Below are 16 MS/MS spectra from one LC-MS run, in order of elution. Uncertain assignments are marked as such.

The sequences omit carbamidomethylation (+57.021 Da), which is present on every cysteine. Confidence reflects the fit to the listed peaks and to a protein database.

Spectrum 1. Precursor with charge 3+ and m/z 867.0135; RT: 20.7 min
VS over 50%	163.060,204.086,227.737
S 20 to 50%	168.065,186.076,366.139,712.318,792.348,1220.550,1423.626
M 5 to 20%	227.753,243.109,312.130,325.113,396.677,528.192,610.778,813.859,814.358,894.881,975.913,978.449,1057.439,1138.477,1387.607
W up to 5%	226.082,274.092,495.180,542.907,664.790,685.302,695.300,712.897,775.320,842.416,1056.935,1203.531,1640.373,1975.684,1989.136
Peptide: N(HexNAc2Hex6)QSVPLSCCR
Match confidence: fairly confident
Precursor error: -0.3 ppm
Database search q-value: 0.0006
Order not fixed by the main ion series: N1-Q2, S3-V4, L6-S7, C8-R10
Assignments:
mz,ion
168.07,HexNAc-2H2O oxonium
186.08,HexNAc-H2O oxonium
204.09,HexNAc oxonium
226.08,b2-NH3
243.11,b2
312.13,b3-H2O
366.14,HexHexNAc oxonium
396.68,y6²⁺
495.18,y3
528.19,Hex2HexNAc oxonium
542.91,Y2³⁺
610.78,Y0²⁺
695.30,y5
712.32,Y1²⁺
775.32,y6-NH3
792.35,y6
813.86,Y2²⁺
814.36,Y2²⁺ iso1
894.88,Y3²⁺
975.91,Y4²⁺
978.45,y8
1056.94,Y5²⁺
1057.44,Y5²⁺ iso1
1220.55,Y0
1423.63,Y1

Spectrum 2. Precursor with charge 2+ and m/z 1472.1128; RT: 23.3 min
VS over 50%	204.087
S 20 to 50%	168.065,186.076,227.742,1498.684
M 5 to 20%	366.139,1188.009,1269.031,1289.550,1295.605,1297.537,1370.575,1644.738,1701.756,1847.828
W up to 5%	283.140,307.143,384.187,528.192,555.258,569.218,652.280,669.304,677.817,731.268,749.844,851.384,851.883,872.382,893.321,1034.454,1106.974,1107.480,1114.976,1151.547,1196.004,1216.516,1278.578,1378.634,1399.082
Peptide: GSPGQTVN(HexNAc5Hex3Fuc1)FTCK
Match confidence: fairly confident
Precursor error: +0.1 ppm
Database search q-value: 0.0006
Order not fixed by the main ion series: G1-S2, P3-V7, F9-T10, C11-K12
Assignments:
mz,ion
168.07,HexNAc-2H2O oxonium
186.08,HexNAc-H2O oxonium
204.09,HexNAc oxonium
283.14,PGQ internal
307.14,y2
366.14,HexHexNAc oxonium
384.19,PGQT internal
528.19,Hex2HexNAc oxonium
555.26,y4
652.28,y5-NH3
669.30,y5
749.84,Y1²⁺
851.38,Y2²⁺
851.88,Y2²⁺ iso1
1151.55,y10
1295.61,Y0
1498.68,Y1
1644.74,Y1+Fuc
1701.76,Y2
1847.83,Y2+Fuc

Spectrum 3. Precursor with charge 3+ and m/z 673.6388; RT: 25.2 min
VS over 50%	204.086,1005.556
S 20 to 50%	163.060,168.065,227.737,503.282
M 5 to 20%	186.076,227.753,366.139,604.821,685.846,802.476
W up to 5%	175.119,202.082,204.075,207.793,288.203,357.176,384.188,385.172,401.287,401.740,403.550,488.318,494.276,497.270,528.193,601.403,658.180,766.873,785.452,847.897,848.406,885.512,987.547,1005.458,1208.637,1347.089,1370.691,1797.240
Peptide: SN(HexNAc2Hex5)ISILR
Match confidence: fairly confident
Precursor error: +0.4 ppm
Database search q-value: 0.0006
Order not fixed by the main ion series: S1-N2
Assignments:
mz,ion
168.07,HexNAc-2H2O oxonium
175.12,y1
186.08,HexNAc-H2O oxonium
202.08,b2
204.09,HexNAc oxonium
288.20,y2
366.14,HexHexNAc oxonium
384.19,b4-H2O
385.17,b4-NH3
401.29,y3
401.74,Y0²⁺
403.55,Y2³⁺
488.32,y4
497.27,b5-H2O
503.28,Y1²⁺
528.19,Hex2HexNAc oxonium
601.40,y5
604.82,Y2²⁺
685.85,Y3²⁺
766.87,Y4²⁺
802.48,Y0
847.90,Y5²⁺
1005.56,Y1
1208.64,Y2
1370.69,Y3

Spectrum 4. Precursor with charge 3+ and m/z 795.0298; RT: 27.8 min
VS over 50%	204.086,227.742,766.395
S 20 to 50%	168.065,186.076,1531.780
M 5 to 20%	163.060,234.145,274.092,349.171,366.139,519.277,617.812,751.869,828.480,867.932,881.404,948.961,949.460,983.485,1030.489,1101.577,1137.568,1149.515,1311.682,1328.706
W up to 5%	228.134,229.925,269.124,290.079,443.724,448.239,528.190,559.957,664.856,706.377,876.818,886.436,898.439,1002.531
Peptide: LN(HexNAc2Hex4)GTDPIVAVDSK
Match confidence: fairly confident
Precursor error: -0.3 ppm
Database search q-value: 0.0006
Order not fixed by the main ion series: L1-N2, G3-D5, P6-V8, S12-K13
Assignments:
mz,ion
168.07,HexNAc-2H2O oxonium
186.08,HexNAc-H2O oxonium
204.09,HexNAc oxonium
228.13,b2
234.15,y2
349.17,y3
366.14,HexHexNAc oxonium
448.24,y4
519.28,y5
528.19,Hex2HexNAc oxonium
664.86,Y0²⁺
766.40,Y1²⁺
828.48,y8
867.93,Y2²⁺
948.96,Y3²⁺
949.46,Y3²⁺ iso1
1101.58,y11
1328.71,Y0
1531.78,Y1

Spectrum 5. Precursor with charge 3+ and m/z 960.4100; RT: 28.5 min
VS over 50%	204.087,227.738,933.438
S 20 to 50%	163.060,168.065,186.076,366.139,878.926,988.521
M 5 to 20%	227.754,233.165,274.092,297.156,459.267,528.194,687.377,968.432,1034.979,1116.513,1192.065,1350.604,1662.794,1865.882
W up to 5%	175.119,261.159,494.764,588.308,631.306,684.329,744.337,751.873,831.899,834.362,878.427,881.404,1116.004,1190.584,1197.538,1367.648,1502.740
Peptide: VVNCSDPGFVENAVR plus an N-glycan near 1216 Da; its composition is open
Match confidence: fairly confident
Assignments:
mz,ion
168.07,HexNAc-2H2O oxonium
175.12,y1
186.08,HexNAc-H2O oxonium
204.09,HexNAc oxonium
366.14,HexHexNAc oxonium
459.27,y4
494.76,y9²⁺
528.19,Hex2HexNAc oxonium
588.31,y5
687.38,y6
744.34,Y3³⁺
831.90,Y0²⁺
933.44,Y1²⁺
988.52,y9
1034.98,Y2²⁺
1116.00,Y3²⁺
1116.51,Y3²⁺ iso1
1190.58,y11
1350.60,y12
1662.79,Y0
1865.88,Y1

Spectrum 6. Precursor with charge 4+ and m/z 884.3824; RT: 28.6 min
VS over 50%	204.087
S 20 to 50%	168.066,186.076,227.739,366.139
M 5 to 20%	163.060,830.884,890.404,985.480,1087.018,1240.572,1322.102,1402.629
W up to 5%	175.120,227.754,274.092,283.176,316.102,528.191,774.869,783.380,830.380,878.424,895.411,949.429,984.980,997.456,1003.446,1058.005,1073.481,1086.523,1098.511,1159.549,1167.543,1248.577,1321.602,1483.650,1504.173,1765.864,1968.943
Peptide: ISPGKN(HexNAc4Hex5Fuc1)ATGMEVGWYR
Match confidence: fairly confident
Precursor error: -0.2 ppm
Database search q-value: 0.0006
Order not fixed by the main ion series: I1-S2, P3-A7, G9-E11, V12-Y15
Assignments:
mz,ion
168.07,HexNAc-2H2O oxonium
175.12,y1
186.08,HexNAc-H2O oxonium
204.09,HexNAc oxonium
283.18,PGK internal
366.14,HexHexNAc oxonium
528.19,Hex2HexNAc oxonium
774.87,y14-NH3²⁺
783.38,y14²⁺
984.98,Y1²⁺
985.48,Y1²⁺ iso1
997.46,y8
1058.01,Y1+Fuc²⁺
1086.52,b11
1098.51,y9
1159.55,Y2+Fuc²⁺
1167.54,Y3²⁺
1248.58,Y4²⁺
1765.86,Y0
1968.94,Y1

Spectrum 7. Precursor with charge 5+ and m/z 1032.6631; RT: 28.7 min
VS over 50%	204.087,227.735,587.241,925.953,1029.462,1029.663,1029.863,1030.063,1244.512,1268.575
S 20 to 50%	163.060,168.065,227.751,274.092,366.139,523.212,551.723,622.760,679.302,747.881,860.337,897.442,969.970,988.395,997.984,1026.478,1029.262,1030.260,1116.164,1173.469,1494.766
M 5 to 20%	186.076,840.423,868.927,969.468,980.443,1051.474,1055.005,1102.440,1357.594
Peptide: unassigned

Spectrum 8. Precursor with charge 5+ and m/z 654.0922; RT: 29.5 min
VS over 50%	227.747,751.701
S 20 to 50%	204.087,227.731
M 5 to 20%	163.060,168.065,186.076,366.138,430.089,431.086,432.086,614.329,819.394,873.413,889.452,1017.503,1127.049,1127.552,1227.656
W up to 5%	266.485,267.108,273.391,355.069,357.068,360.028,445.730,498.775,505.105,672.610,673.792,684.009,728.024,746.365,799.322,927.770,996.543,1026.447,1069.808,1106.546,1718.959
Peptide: HEN(HexNAc2Hex5)NTNLPIQHEFSLTR
Match confidence: fairly confident
Precursor error: -0.3 ppm
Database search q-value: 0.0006
Order not fixed by the main ion series: H1-E2, N3-L7, P8-I9, H11-R17
Assignments:
mz,ion
168.07,HexNAc-2H2O oxonium
186.08,HexNAc-H2O oxonium
204.09,HexNAc oxonium
267.11,b2
366.14,HexHexNAc oxonium
614.33,y10²⁺
684.01,Y0³⁺
751.70,Y1³⁺
819.39,Y2³⁺
873.41,Y3³⁺
889.45,y7
1017.50,y8
1127.05,Y1²⁺
1127.55,Y1²⁺ iso1
1227.66,y10

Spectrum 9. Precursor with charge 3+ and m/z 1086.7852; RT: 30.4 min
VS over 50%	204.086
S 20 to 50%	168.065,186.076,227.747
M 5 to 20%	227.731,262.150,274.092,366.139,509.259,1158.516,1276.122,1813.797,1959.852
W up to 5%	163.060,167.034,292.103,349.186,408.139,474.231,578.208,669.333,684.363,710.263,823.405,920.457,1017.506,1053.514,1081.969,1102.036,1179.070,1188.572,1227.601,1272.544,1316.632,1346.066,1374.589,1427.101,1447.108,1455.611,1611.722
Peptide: FENQTCFPLPDSR carrying about 1648 Da of N-glycan of unsettled composition
Match confidence: fairly confident
Assignments:
mz,ion
168.07,HexNAc-2H2O oxonium
186.08,HexNAc-H2O oxonium
204.09,HexNAc oxonium
262.15,y2
366.14,HexHexNAc oxonium
474.23,y4
684.36,y6
1081.97,Y2+Fuc²⁺
1813.80,Y1
1959.85,Y1+Fuc

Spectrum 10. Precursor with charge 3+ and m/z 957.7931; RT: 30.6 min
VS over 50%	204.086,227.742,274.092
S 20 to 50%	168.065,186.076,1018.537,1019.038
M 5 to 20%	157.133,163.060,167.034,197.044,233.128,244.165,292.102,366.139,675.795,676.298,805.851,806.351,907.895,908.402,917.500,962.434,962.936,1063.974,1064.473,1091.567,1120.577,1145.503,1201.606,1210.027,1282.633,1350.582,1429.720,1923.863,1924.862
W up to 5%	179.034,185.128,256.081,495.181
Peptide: none found

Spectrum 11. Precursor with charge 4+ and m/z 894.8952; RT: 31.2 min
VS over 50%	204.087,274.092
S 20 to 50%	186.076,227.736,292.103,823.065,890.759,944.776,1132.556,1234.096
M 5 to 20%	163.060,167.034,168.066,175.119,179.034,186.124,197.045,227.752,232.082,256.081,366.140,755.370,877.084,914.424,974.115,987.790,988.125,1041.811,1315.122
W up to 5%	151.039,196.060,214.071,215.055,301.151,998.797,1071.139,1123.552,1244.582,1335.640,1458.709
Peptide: not identified

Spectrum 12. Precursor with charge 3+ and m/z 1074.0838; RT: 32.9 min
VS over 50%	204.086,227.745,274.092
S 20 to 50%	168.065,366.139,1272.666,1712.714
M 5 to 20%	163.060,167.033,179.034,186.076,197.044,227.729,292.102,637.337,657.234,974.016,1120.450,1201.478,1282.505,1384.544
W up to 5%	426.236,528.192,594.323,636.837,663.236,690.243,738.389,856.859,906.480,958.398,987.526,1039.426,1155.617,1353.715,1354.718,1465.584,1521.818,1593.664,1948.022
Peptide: none found

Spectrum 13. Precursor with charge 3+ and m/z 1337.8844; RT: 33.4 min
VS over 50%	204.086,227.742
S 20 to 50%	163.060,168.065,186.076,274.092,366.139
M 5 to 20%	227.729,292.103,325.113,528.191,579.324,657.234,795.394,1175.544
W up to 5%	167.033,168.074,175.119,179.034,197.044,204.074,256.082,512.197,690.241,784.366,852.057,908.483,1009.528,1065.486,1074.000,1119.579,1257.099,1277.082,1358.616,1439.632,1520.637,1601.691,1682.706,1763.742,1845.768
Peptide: LEDFNYNNQTITDQIYR with an N-glycan of about 1865 Da, composition not settled
Match confidence: fairly confident
Assignments:
mz,ion
168.07,HexNAc-2H2O oxonium
175.12,y1
186.08,HexNAc-H2O oxonium
204.09,HexNAc oxonium
366.14,HexHexNAc oxonium
528.19,Hex2HexNAc oxonium
579.32,y4
795.39,y6
908.48,y7
1009.53,y8
1074.00,Y0²⁺
1119.58,y9-H2O
1175.54,Y1²⁺
1277.08,Y2²⁺

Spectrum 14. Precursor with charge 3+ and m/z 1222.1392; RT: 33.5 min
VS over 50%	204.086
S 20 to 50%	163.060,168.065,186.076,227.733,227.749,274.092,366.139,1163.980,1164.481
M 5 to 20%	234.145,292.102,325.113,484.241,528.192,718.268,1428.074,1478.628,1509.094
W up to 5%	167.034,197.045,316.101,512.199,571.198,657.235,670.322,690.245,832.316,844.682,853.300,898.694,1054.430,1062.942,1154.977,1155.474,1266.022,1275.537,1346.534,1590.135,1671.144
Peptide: QSEENFNPNCSFWSYSK with an N-glycan of about 1541 Da, composition not settled
Match confidence: fairly confident
Assignments:
mz,ion
168.07,HexNAc-2H2O oxonium
186.08,HexNAc-H2O oxonium
204.09,HexNAc oxonium
234.15,y2
366.14,HexHexNAc oxonium
484.24,y4
528.19,Hex2HexNAc oxonium
571.20,b5-NH3
670.32,y5
718.27,b6-NH3
832.32,b7-NH3
1163.98,Y1²⁺
1164.48,Y1²⁺ iso1
1275.54,y10
1346.53,Y3²⁺

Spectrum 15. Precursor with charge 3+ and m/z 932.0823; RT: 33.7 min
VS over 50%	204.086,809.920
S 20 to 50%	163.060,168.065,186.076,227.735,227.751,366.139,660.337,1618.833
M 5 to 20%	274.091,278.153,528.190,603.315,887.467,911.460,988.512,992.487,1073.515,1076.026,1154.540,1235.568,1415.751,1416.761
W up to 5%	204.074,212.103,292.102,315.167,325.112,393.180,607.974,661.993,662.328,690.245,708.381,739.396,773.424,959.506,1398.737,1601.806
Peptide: LSNITNIGPLDMK with an N-glycan of about 1378 Da, composition not settled
Match confidence: fairly confident
Assignments:
mz,ion
168.07,HexNAc-2H2O oxonium
186.08,HexNAc-H2O oxonium
204.09,HexNAc oxonium
278.15,y2
315.17,b3
366.14,HexHexNAc oxonium
393.18,y3
528.19,Hex2HexNAc oxonium
603.32,y5
607.97,Y2³⁺
660.34,y6
661.99,Y3³⁺
662.33,Y3³⁺ iso1
708.38,Y0²⁺
739.40,b7-NH3
773.42,y7
809.92,Y1²⁺
887.47,y8
911.46,Y2²⁺
988.51,y9
992.49,Y3²⁺
1073.52,Y4²⁺
1154.54,Y5²⁺
1415.75,Y0
1416.76,Y0 iso1
1618.83,Y1

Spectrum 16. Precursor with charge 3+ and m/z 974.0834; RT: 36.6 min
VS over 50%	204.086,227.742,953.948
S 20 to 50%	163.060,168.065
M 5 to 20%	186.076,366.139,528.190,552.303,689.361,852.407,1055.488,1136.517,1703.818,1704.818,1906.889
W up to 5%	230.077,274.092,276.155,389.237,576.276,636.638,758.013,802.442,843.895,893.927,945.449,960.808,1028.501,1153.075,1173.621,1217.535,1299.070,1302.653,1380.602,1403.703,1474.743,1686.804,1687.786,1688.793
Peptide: DN(HexNAc2Hex5)ATEEEILHYLEK
Match confidence: fairly confident
Precursor error: +0.2 ppm
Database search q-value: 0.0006
Order not fixed by the main ion series: D1-N2, E6-I8, E13-K14
Assignments:
mz,ion
168.07,HexNAc-2H2O oxonium
186.08,HexNAc-H2O oxonium
204.09,HexNAc oxonium
230.08,b2
276.16,y2
366.14,HexHexNAc oxonium
389.24,y3
528.19,Hex2HexNAc oxonium
552.30,y4
689.36,y5
758.01,Y3³⁺
802.44,y6
852.41,Y0²⁺
953.95,Y1²⁺
1055.49,Y2²⁺
1136.52,Y3²⁺
1173.62,y9
1217.54,Y4²⁺
1302.65,y10
1403.70,y11
1474.74,y12
1703.82,Y0
1704.82,Y0 iso1
1906.89,Y1

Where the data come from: Protease used: trypsin. Fragmentation technique: HCD.